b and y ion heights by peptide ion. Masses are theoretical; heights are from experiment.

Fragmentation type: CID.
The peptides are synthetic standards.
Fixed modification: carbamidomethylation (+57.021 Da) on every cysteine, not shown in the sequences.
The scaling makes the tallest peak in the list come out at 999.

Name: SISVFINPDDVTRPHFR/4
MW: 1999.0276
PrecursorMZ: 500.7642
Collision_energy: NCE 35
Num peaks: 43
153.754 1 y3+++
175.119 8 y1+
186.105 4 y4+++
201.123 376 b2+
230.127 2 y3++
238.138 1 y5+++
271.821 5 y6+++
278.653 2 y4++
288.155 51 b3+
304.844 1 y7+++
322.187 1 y2+
343.186 15 y8+++
381.528 32 y9+++
387.224 44 b4+
407.228 24 y6++
413.879 502 y10+++
451.893 218 y11+++
456.762 44 y7++
459.246 6 y3+
489.588 172 y12+++
514.275 89 y8++
534.292 63 b5+
556.299 10 y4+
560.290 8 b15+++
571.789 391 y9++
609.313 2 b16+++
620.315 808 y10++
638.339 24 y16+++
647.376 28 b6+
677.337 451 y11++
722.875 8 b13++
733.879 211 y12++
761.419 15 b7+
771.402 1 b14++
807.413 999 y13++
813.448 7 y6+
856.947 1 y14++
858.472 1 b8+
900.463 1 y15++
913.465 1 b16++
957.005 2 y16++
973.499 1 b9+
1088.526 1 b10+

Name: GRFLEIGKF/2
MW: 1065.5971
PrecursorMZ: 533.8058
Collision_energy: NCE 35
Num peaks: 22
166.086 76 y1+
214.130 18 b2+
294.181 114 y2+
297.168 4 y5++
302.166 2 b5++
351.203 191 y3+
353.710 2 y6++
358.708 13 b6++
361.198 18 b3+
387.219 26 b7++
427.245 16 y7++
451.266 206 b8++
464.287 304 y4+
474.282 134 b4+
505.295 37 y8++
593.329 34 y5+
603.325 719 b5+
706.413 10 y6+
716.409 914 b6+
773.430 999 b7+
853.482 36 y7+
901.525 253 b8+

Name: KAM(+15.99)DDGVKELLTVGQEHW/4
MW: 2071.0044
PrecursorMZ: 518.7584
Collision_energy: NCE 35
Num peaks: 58
174.091 2 b3++
200.139 2 b2+
205.097 37 y1+
236.103 1 y3++
289.118 2 b5++
300.132 35 y4++
317.629 2 b6++
328.643 205 y5++
330.824 1 b9+++
342.156 33 y2+
347.175 6 b3+
367.163 7 b7++
368.518 3 b10+++
378.177 246 y6++
406.213 14 b11+++
428.701 286 y7++
431.210 15 b8++
439.895 98 b12+++
447.238 16 y11+++
462.202 49 b4+
471.199 135 y3+
472.918 118 b13+++
485.243 10 y8++
491.925 311 b14+++
495.732 22 b9++
499.268 12 y13+++
534.612 15 b15+++
537.611 5 y14+++
541.785 6 y9++
552.274 115 b10++
575.953 5 y15+++
577.229 73 b5+
577.626 73 b16+++
599.257 192 y4+
606.306 2 y10++
608.816 407 b11++
623.312 99 b17+++
624.965 4 y16+++
634.250 13 b6+
648.644 19 y17+++
656.279 879 y5+
659.340 999 b12++
670.354 5 y11++
708.874 491 b13++
719.888 6 y12++
733.319 69 b7+
737.385 60 b14++
748.399 2 y13++
755.347 116 y6+
801.414 7 b15++
856.395 62 y7+
861.413 4 b8+
863.426 1 y15++
934.465 1 b17++
972.462 1 y17++
990.456 1 b9+
1103.540 1 b10+
1216.624 1 b11+

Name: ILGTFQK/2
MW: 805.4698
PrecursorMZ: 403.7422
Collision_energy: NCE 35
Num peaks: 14
147.113 6 y1+
227.175 292 b2+
262.147 1 y4++
275.171 2 y2+
284.197 8 b3+
290.658 1 y5++
347.200 10 y6++
385.245 12 b4+
422.240 13 y3+
523.287 13 y4+
532.313 3 b5+
580.309 999 y5+
660.372 12 b6+
693.393 104 y6+

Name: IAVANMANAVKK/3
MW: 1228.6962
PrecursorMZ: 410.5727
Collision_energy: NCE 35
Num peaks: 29
138.108 1 y2++
147.113 14 y1+
185.128 129 b2+
187.642 1 y3++
223.160 2 y4++
275.208 5 y2+
280.182 5 y5++
284.197 20 b3+
315.700 40 y6++
355.234 26 b4+
374.276 16 y3+
381.221 6 y7++
438.242 70 y8++
445.313 11 y4+
469.277 14 b5+
473.761 156 y9++
523.295 999 y10++
542.303 21 b11++
558.813 511 y11++
559.356 401 y5+
600.317 15 b6+
630.393 12 y6+
671.354 2 b7+
761.434 3 y7+
785.397 1 b8+
856.435 1 b9+
875.477 4 y8+
946.514 1 y9+
955.503 1 b10+

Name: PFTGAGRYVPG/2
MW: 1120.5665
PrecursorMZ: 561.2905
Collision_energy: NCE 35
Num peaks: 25
173.092 280 y2+
245.128 63 b2+
272.160 13 y3+
296.166 1 y5++
324.677 1 y6++
344.182 9 b7++
346.176 39 b3+
360.195 2 y7++
403.198 8 b4+
425.714 85 b8++
435.224 2 y4+
439.230 4 y9++
474.235 33 b5+
475.248 474 b9++
523.775 155 b10++
531.256 5 b6+
591.325 10 y5+
648.346 56 y6+
687.357 23 b7+
719.383 21 y7+
776.405 76 y8+
850.421 40 b8+
877.453 176 y9+
949.489 999 b9+
1024.521 11 y10+

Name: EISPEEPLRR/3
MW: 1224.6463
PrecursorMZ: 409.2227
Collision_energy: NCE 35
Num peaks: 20
166.114 1 y2++
175.119 4 y1+
243.134 29 b2+
271.182 78 y4++
331.220 3 y2+
335.703 81 y5++
400.225 130 y6++
427.219 2 b4+
444.304 2 y3+
448.751 999 y7++
492.267 451 y8++
526.275 2 b9++
541.357 4 y4+
548.809 4 y9++
556.261 8 b5+
670.399 2 y5+
685.304 1 b6+
782.357 1 b7+
895.441 1 b8+
896.495 1 y7+

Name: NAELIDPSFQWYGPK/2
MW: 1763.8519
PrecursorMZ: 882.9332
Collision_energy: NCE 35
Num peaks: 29
301.187 33 y3+
315.130 125 b3+
428.214 293 b4+
464.250 40 y4+
541.298 258 b5+
555.274 10 y9++
612.788 10 y10++
650.330 72 y5+
656.325 301 b6+
669.330 6 y11++
725.872 20 y12++
753.378 9 b7+
778.388 60 y6+
790.393 78 y13++
825.912 6 y14++
840.410 16 b8+
925.457 19 y7+
987.478 25 b9+
1012.489 35 y8+
1109.542 977 y9+
1115.537 34 b10+
1224.568 999 y10+
1301.616 33 b11+
1337.652 292 y11+
1450.737 90 y12+
1464.679 54 b12+
1521.701 11 b13+
1579.779 9 y13+
1618.754 1 b14+

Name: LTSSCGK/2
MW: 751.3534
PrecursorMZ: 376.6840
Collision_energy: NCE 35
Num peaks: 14
147.113 2 y1+
204.134 3 y2+
215.139 363 b2+
226.102 1 y4++
269.618 5 y5++
302.171 9 b3+
320.142 9 y6++
364.165 9 y3+
389.203 2 b4+
451.197 37 y4+
538.229 999 y5+
549.234 2 b5+
606.255 2 b6+
639.277 118 y6+

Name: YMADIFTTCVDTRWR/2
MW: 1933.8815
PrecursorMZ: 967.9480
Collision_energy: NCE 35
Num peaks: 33
295.111 17 b2+
361.198 25 y2+
366.148 11 b3+
481.175 52 b4+
496.740 14 y7++
517.299 14 y3+
547.264 14 y8++
594.259 31 b5+
597.788 22 y9++
618.347 638 y4+
671.322 59 y10++
727.864 999 y11++
733.374 53 y5+
741.328 37 b6+
785.378 61 y12++
820.896 49 y13++
832.442 26 y6+
842.375 17 b7+
880.892 21 b14++
886.416 17 y14++
943.423 29 b8+
992.473 18 y7+
1093.521 20 y8+
1103.454 18 b9+
1194.568 17 y9+
1202.522 11 b10+
1317.549 101 b11+
1341.637 27 y10+
1454.721 4 y11+
1569.748 6 y12+
1574.698 40 b13+
1640.785 1 y13+
1760.777 38 b14+